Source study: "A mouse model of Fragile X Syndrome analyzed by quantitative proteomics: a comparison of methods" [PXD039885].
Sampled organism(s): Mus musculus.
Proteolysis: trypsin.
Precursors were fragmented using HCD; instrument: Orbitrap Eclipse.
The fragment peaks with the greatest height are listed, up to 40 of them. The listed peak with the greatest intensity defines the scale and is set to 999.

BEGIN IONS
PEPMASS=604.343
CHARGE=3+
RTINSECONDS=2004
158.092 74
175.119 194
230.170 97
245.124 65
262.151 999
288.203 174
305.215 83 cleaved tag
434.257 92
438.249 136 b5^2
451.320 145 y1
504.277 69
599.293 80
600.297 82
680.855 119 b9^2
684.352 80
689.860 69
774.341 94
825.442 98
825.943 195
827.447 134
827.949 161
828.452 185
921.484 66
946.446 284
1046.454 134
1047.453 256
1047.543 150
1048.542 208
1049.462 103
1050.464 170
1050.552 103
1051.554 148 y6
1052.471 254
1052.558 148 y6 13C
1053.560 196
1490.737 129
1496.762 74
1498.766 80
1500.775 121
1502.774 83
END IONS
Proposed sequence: [TMTpro]-GERLDELQDK[TMTpro] (70%) or [TMTpro]-EALAAEDREAK[TMTpro] (5%)